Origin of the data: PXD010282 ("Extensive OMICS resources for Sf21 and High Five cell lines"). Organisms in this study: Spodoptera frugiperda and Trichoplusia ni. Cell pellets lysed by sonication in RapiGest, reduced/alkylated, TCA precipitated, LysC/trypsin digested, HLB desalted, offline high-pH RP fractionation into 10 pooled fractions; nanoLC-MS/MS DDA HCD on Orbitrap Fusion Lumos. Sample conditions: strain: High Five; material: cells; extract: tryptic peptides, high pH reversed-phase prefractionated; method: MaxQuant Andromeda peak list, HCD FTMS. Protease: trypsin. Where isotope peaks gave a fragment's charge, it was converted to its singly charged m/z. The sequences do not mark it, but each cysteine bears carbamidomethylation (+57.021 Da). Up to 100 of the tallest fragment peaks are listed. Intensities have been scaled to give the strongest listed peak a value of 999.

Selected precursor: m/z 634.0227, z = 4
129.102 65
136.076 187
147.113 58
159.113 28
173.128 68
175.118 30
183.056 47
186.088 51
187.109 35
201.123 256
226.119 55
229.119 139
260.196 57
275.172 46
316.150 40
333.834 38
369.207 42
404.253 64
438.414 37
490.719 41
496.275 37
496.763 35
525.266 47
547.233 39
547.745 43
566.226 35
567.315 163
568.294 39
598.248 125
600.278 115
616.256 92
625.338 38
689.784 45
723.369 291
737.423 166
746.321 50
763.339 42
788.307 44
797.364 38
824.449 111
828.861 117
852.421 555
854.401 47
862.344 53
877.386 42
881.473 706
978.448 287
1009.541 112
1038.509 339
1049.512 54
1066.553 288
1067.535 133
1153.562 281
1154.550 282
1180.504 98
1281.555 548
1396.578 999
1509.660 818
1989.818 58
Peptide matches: {"NKGDANYNM(ox)LDTSDVCCMRPR": "99%"}
Mods: oxidation on M9 | Formula: C99H161N33O37S4 | Mass error: +0.1 ppm | Share of listed intensity explained: 46% | Bonds covered: 11 of 20 | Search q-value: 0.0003 | Protein's organism: Trichoplusia ni
Assignments: 136.076 (imm(Y)), 175.118 (y1), 186.088 (int. AN), 187.109 (y4(3+)), 201.123 (int. LD-CO), 226.119 (b2-NH3), 229.119 (int. LD), 547.233 (y8(2+)), 600.278 (b6), 689.784 (y11-H2O(2+)), 746.321 (b7-NH3), 763.339 (b7), 828.861 (y13(2+)), 862.344 (y6-NH3), 877.386 (b8), 978.448 (y7), 1180.504 (y9), 1281.555 (y10), 1396.578 (y11), 1509.660 (y12)